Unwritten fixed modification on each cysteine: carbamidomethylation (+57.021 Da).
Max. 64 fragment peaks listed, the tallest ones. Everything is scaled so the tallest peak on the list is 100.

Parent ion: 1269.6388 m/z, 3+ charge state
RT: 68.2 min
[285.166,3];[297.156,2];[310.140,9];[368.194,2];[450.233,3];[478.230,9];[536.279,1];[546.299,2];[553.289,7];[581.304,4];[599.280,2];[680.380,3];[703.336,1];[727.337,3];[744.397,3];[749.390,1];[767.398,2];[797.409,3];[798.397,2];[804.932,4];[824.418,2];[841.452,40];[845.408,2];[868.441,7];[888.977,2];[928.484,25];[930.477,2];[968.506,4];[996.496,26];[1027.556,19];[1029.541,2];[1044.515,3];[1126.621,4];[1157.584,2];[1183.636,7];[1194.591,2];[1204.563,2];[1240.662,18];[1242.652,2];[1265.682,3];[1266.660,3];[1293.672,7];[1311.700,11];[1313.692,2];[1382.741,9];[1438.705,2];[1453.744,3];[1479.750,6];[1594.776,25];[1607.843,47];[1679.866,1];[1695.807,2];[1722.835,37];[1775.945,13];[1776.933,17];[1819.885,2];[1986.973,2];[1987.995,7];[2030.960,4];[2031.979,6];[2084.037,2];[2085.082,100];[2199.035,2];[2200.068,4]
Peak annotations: 546.299 = y6, 744.397 = y8, 841.452 = y9, 928.484 = y10, 1027.556 = y11, 1126.621 = y12, 1183.636 = y13, 1240.662 = y14, 1311.700 = y15, 1382.741 = y16, 1607.843 = y19, 1775.945 = y21, 1987.995 = y23, 2085.082 = y24, 285.166 = b3, 553.289 = b6, 797.409 = b8, 868.441 = b9, 996.496 = b10, 1194.591 = b12, 1293.672 = b13, 1479.750 = b14, 1594.776 = b15, 1722.835 = b16, 1819.885 = b17, 2031.979 = b19, 2200.068 = b21, 824.418 = y9-17, 1204.563 = b24-17^2, 968.506 = a10, 1265.682 = a13, 297.156 = int. AQP, 310.140 = int. PPD, 368.194 = int. PGAAA, 478.230 = int. PPDPA, 599.280 = int. PTVWD, 727.337 = int. PTVWDQ
Peptide: AGRPGNPFAQPTVWDQPPDPAPGAAAGGVVSPPTGAAATR
Confidence: almost certain
Alternatives: -
Formula: C168H256N50O52
Theoretical neutral mass: 3805.8925 Da
Error: +0.6 ppm
Matched intensity: 86%
Bonds covered: 23 of 39
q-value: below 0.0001
Protein: UBX domain-containing protein (SMACR_01455, A0A8S8ZTB5)
Protein's organism: Sordaria macrospora
Order taken from the database: A1-R3, P4-N6, P7-F8, P11-T12, P18-D19, P20-A21, P22-A24, P33-T34, G35-R40

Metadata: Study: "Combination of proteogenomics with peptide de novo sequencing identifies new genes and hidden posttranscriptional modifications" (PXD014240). The sample is from Sordaria macrospora. Protein digestion was performed with trypsin.